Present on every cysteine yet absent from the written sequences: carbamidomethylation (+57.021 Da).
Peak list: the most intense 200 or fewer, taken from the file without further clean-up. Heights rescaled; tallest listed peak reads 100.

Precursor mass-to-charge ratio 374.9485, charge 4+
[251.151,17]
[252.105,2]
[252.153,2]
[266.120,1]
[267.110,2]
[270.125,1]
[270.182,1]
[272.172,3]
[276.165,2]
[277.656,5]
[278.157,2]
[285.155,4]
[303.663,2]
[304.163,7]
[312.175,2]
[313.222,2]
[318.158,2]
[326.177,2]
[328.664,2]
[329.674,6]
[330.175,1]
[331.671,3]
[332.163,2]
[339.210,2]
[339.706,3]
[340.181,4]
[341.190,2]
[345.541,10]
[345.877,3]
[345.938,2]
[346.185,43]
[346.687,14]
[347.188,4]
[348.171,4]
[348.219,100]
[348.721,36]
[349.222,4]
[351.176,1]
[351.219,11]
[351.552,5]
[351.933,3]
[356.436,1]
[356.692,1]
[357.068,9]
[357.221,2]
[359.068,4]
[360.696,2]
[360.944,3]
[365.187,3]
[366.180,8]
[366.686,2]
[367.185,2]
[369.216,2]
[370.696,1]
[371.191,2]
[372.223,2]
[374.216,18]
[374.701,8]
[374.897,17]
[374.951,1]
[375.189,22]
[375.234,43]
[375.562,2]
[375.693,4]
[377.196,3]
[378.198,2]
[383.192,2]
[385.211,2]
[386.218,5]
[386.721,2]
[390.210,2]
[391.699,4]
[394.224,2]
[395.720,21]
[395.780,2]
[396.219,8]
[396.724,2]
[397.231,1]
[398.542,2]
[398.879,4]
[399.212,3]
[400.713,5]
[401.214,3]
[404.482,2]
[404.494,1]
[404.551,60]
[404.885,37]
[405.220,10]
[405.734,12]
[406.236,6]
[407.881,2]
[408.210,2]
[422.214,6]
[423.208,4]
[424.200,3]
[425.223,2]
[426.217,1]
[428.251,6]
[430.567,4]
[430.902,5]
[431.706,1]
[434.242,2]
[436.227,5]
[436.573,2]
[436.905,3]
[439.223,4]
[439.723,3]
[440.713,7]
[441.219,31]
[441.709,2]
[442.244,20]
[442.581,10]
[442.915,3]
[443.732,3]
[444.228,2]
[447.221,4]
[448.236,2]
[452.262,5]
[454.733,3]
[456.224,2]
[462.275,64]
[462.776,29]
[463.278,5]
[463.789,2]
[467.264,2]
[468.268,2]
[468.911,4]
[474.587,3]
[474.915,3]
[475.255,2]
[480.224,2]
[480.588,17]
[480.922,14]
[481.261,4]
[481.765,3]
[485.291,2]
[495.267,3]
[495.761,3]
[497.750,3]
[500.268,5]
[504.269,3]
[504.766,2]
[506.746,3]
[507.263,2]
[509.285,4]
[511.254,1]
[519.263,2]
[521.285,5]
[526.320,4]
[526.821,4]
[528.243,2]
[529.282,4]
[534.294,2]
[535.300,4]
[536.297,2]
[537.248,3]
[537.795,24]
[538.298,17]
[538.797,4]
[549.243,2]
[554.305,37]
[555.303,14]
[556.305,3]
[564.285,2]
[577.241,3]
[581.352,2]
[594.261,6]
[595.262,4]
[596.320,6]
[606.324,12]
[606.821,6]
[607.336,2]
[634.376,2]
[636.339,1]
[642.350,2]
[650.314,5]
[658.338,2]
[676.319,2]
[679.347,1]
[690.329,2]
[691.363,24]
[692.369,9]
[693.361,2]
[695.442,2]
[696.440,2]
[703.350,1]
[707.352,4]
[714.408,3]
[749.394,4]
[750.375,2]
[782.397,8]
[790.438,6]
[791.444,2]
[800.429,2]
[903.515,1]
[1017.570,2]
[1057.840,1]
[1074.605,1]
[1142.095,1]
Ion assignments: 304.163 [y2 +ER]; 441.219 [y3 +H]; 554.305 [y4 +L]; 277.656 [y4++]; 691.363 [y5 +H]; 346.185 [y5++]; 790.438 [y6 +V]; 395.720 [y6++]; 903.515 [y7 +I]; 452.262 [y7++]; 1017.570 [y8 +N]; 509.285 [y8++]; 537.795 [y9++ +G]; 606.324 [y10++ +H]; 404.551 [y10+++]; 303.663 [y10++++]; 442.244 [y11+++ +L]; 480.588 [y12+++ +D]; 360.696 [y12++++]; 480.224 [b5]; 594.261 [b6 +N]; 707.352 [b7 +I]; 398.542 [b11+++]; 423.208 [y3-H2O]; 424.200 [y3-NH3]; 536.297 [y4-H2O]; 529.282 [y9-NH3++]; 577.241 [b6-NH3]; 690.329 [b7-NH3]; 370.696 [prec-NH3++++]; 374.951 [prec++++]; 251.151 [internal LH]; 267.110 [internal HE]; 285.155 [internal GNI]; 366.180 [internal DLH]; 422.214 [internal LHGN]; 252.153 [internal LH isotope]; 278.157 [y4++ isotope]; 346.687 [y5++ isotope]; 347.188 [y5++ 2nd isotope]; 360.944 [y12++++ isotope]; 367.185 [internal DLH isotope]; 396.219 [y6++ isotope]; 396.724 [y6++ 2nd isotope]; 404.885 [y10+++ isotope]; 405.220 [y10+++ 2nd isotope]; 442.581 [y11+++ isotope]; 442.915 [y11+++ 2nd isotope]; 480.922 [y12+++ isotope]; 481.261 [y12+++ 2nd isotope]; 538.298 [y9++ isotope]; 538.797 [y9++ 2nd isotope]; 555.303 [y4 isotope]; 556.305 [y4 2nd isotope]; 595.262 [b6 isotope]; 606.821 [y10++ isotope]; 692.369 [y5 isotope]; 791.444 [y6 isotope]
Possible sequences: {"GDLHGNIVHLHER": 0.99}
PTMs: none
Elemental formula: C64H101N23O19
Calculated monoisotopic mass: 1495.7644 Da
Error: +0.3 ppm
Matched intensity: 44%
Cleavages seen: 11 of 12
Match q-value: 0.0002
Measured neutral mass: 1495.765 Da
Order not shown by the fragments: E12-R13

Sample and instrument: The material is from Myxococcus xanthus DK 1622. Cells grown exponentially in 1% CTT broth; whole-cell SLS lysis, trypsin digest and DIA, or biotin labelling, streptavidin pull-down and on-bead digest with DDA; nanoLC C18, Orbitrap Exploris 480, HCD. Experimental condition: strain: DK1622 background; material: cells. The sample was digested using trypsin. Fragment spectra were generated by HCD and measured on Orbitrap Exploris 480.